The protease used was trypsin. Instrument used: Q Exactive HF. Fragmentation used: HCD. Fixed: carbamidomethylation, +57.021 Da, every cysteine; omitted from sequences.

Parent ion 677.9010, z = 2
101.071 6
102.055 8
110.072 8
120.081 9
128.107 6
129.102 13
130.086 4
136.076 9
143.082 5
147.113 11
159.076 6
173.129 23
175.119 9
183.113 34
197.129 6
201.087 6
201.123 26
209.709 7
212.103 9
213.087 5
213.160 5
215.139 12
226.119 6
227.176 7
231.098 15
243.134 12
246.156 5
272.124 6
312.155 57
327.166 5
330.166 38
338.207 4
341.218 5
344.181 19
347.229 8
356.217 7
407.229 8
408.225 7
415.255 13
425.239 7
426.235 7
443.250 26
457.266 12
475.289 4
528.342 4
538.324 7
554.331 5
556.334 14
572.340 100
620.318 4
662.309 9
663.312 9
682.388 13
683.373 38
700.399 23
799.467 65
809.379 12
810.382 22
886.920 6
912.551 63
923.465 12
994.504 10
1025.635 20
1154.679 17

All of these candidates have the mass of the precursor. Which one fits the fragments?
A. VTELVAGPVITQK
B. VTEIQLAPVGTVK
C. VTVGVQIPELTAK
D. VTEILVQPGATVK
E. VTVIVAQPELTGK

D

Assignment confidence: 99%
Assigned peaks: 101.071 is immonium Q, 102.055 is immonium E, 129.102 is y1-H2O, 130.086 is y1-NH3, 147.113 is y1, 173.129 is a2, 183.113 is b2-H2O, 201.123 is b2, 213.087 is internal-TE-H2O, 213.160 is internal-LV, 215.139 is internal-EI-CO, 226.119 is internal-QP, 227.176 is internal-IL, 231.098 is internal-TE, 243.134 is internal-EI, 312.155 is b3-H2O, 327.166 is internal-PGAT, 330.166 is b3, 338.207 is internal-EIL-H2O, 341.218 is internal-LVQ, 344.181 is internal-TEI, 347.229 is y3, 356.217 is internal-EIL, 415.255 is a4, 425.239 is b4-H2O, 426.235 is internal-PGATV, 443.250 is b4, 457.266 is internal-TEIL, 475.289 is y5, 528.342 is a5, 538.324 is b5-H2O, 554.331 is y6-H2O, 556.334 is b5, 572.340 is y6, 682.388 is y7-H2O, 683.373 is y7-NH3, 700.399 is y7, 799.467 is y8, 912.551 is y9, 1025.635 is y10, 1154.679 is y11